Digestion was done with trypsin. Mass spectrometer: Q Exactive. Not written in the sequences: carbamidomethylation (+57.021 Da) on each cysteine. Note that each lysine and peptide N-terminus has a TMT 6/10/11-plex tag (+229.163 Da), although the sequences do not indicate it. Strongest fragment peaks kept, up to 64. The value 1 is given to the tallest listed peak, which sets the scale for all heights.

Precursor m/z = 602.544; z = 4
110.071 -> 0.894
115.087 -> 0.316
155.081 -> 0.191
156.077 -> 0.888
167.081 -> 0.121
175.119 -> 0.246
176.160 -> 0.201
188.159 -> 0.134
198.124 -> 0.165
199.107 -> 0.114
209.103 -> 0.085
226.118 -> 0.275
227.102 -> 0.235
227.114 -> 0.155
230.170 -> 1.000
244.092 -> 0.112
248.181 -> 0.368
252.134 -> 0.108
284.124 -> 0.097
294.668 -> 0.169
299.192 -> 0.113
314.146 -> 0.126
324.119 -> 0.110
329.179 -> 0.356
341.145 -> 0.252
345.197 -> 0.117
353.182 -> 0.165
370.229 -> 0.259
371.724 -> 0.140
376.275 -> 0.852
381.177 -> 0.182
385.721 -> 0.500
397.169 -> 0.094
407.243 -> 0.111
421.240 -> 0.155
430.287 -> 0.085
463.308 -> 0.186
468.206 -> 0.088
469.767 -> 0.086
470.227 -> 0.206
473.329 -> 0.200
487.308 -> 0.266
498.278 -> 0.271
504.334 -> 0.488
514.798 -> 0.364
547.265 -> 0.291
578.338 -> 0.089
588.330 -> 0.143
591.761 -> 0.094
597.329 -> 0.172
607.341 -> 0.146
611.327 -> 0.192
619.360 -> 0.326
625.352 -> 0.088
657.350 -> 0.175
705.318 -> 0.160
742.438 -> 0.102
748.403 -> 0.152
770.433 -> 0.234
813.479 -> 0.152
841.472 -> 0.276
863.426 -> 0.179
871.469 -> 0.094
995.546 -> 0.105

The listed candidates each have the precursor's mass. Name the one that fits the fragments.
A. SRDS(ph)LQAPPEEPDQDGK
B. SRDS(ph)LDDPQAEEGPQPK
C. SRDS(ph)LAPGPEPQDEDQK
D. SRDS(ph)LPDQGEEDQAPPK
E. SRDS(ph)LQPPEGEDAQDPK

Final answer: C, SRDS(ph)LAPGPEPQDEDQK. Matched b and y fragment ions: 3 for A, 4 for B, 9 for C, 4 for D and 5 for E.

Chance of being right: 0.85
Alternative assignments: S(ph)RDSLAPGPEPQDEDQK, 0.10
Ion assignments under the best match:
- whole tag, 230.170
- y1, 376.275
- b5-H3PO4 2+, 385.721
- y2, 504.334
- b4-H3PO4 2+, 329.179
- y3, 619.360
- b8 2+, 547.265
- b6-H3PO4, 841.472
- internal APG, 226.118
- b8-H3PO4 2+, 498.278
- y2-NH3, 487.308
- internal PQD, 341.145
- b5-H3PO4, 770.433
- b6 2+, 470.227
- b10-H3PO4 2+, 611.327
- internal PGPE, 381.177
- y5, 863.426
- b4-H3PO4, 657.350
- b3 2+, 294.668
- b6-H3PO4 2+, 421.240
- y4, 748.403
- b3, 588.330
- internal PGP, 252.134
- b8-H3PO4, 995.546
- internal GPE, 284.124
- b7-H3PO4 2+, 469.767